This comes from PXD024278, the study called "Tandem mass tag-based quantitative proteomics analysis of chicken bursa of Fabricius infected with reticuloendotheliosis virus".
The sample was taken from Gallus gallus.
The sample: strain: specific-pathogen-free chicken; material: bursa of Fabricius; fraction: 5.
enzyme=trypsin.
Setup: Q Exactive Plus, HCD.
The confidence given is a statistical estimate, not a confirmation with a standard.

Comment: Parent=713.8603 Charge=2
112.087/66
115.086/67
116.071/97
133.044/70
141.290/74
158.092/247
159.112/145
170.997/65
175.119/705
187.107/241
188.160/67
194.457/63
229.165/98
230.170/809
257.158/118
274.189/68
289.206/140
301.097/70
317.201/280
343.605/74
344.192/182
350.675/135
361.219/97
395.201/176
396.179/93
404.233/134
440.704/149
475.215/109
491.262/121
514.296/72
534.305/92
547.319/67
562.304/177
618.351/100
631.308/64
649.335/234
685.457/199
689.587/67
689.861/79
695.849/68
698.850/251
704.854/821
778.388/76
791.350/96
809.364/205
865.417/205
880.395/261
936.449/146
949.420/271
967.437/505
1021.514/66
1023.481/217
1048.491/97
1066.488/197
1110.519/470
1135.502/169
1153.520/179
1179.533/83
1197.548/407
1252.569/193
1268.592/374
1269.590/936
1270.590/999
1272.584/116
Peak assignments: 175.12 [y1] | 274.19 [y2] | 361.22 [y3] | 547.32 [y5] | 618.35 [y6] | 778.39 [y7] | 865.42 [y8] | 936.45 [y9] | 1023.48 [y10] | 1110.52 [y11] | 317.20 [b1] | 404.23 [b2] | 491.26 [b3] | 562.30 [b4] | 649.34 [b5] | 809.36 [b6] | 880.40 [b7] | 967.44 [b8] | 1066.49 [b9] | 1153.52 [b10] | 158.09 [y1-NH3] | 257.16 [y2-NH3] | 344.19 [y3-NH3] | 791.35 [b6-H2O] | 949.42 [b8-H2O] | 1048.49 [b9-H2O] | 289.21 [a1] | 534.31 [a4] | 704.85 [precursor-H2O++] | 159.11 [int SV-CO] | 187.11 [int SV] | 112.09 [immonium R-NH3] | 133.04 [immonium C(cam)] | 230.17 [tag ion]
Proposed peptide: (tmt)-SSSASC(cam)ASVSVR [0.99]
Intensity explained: 59% | Backbone bonds with an ion: 11 of 11 | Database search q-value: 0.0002 | Organism: Gallus gallus | Neutral mass: 1425.706 Da